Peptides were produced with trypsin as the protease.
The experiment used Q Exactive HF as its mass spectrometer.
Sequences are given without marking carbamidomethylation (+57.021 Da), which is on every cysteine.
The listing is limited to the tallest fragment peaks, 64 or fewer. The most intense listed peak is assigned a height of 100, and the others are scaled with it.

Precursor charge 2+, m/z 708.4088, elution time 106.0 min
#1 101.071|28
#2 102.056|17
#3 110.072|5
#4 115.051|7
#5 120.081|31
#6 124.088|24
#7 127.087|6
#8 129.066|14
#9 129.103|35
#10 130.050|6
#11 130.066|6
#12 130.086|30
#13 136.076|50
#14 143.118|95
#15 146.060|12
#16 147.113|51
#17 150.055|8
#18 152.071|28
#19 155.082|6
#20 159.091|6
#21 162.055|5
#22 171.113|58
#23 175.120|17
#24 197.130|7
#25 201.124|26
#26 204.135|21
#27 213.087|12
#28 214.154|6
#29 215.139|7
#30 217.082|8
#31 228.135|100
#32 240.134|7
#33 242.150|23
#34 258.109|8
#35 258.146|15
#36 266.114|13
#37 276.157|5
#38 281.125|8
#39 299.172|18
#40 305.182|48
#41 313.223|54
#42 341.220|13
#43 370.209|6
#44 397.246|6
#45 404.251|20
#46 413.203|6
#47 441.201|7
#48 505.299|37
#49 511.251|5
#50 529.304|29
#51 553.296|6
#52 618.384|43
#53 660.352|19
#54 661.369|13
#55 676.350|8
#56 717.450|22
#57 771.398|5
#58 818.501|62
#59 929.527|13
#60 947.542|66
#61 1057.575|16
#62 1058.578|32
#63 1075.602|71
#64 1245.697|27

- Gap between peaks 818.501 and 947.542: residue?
  Difference 129.041, in line with glutamate (E) (residue mass 129.043).

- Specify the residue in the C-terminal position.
  The residue is lysine (K).

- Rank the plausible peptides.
  VAGIQETVLTVTGK, probability 0.99

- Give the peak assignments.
  101.071 = immonium Q | 102.056 = immonium E | 129.066 = int(AG) | 129.103 = y1-H2O | 130.086 = y1-NH3 | 143.118 = a2 | 147.113 = y1 | 171.113 = b2 | 197.130 = int(LT-H2O) | 201.124 = int(TV) | 204.135 = y2 | 214.154 = int(IQ-CO) | 215.139 = int(LT) | 228.135 = b3 | 240.134 = int(VTG-H2O) | 242.150 = int(IQ) | 258.109 = int(QE) | 258.146 = int(VTG) | 299.172 = int(GIQ) | 305.182 = y3 | 313.223 = a4 | 341.220 = b4 | 370.209 = int(AGIQ) | 404.251 = y4 | 505.299 = y5 | 529.304 = y10-H2O++ | 618.384 = y6 | 717.450 = y7 | 818.501 = y8 | 929.527 = y9-H2O | 947.542 = y9 | 1058.578 = y10-NH3 | 1075.602 = y10 | 1245.697 = y12

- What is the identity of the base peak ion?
  It is b3 at m/z 228.135: the first 3 residues (VAG), charge 1+.

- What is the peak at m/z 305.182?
  At m/z 305.182 the ion is y3, which denotes the last 3 residues (TGK), charge 1+.